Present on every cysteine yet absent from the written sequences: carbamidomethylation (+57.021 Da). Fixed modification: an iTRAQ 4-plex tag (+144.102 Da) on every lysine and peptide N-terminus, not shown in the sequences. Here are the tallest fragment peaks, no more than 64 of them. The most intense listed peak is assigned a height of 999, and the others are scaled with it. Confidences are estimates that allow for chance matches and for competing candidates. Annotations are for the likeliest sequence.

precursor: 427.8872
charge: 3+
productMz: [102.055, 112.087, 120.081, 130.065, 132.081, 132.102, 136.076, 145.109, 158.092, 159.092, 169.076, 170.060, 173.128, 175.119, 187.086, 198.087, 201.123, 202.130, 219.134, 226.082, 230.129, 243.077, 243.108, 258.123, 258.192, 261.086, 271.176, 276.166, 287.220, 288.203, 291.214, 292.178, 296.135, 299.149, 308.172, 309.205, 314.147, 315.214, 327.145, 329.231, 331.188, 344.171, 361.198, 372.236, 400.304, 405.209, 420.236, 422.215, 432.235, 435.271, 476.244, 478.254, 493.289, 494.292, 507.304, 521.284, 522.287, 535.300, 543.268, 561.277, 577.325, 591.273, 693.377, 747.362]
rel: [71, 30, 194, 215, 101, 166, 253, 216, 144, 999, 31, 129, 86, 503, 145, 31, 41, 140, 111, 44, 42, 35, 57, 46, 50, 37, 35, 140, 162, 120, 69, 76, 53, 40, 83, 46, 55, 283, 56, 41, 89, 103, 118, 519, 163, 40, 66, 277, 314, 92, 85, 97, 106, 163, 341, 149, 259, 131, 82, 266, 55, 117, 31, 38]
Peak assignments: 175.119 (y1+), 361.198 (y2+), 432.235 (y3+), 561.277 (y4+), 747.362 (y5+), 202.130 (b1+), 315.214 (b2+), 372.236 (b3+), 535.300 (b4+), 158.092 (y1-NH3+), 344.171 (y2-NH3+), 543.268 (y4-H2O+), 287.220 (a2+), 507.304 (a4+), 422.215 (prec-NH3+++), 230.129 (internal-AW-CO), 258.123 (internal-AW), 102.055 (immonium E), 112.087 (immonium R-NH3), 136.076 (immonium Y), 159.092 (immonium W), 145.109 (cleaved tag)
Putative IDs:
1. GLGYWEAWR | almost certain
Molecular formula: C59[13C]3H84N15[15N]O14
Theoretical neutral mass: 1280.6424 Da
Precursor error: -2.0 ppm
Share of listed intensity explained: 57%
Bonds covered: 8 of 8
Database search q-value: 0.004
Source protein: Sperm acrosome membrane-associated protein 3 (Spaca3, Q9D9X8)
Specificity: one end was not made by the enzyme
Residues the ladder does not order: none

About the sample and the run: The sample was prepared from Mus musculus. The sample: material: sperm; itraq mix: Cmtm4 knockout and wild type. Digestion was done with trypsin. The experiment used Q Exactive as its mass spectrometer.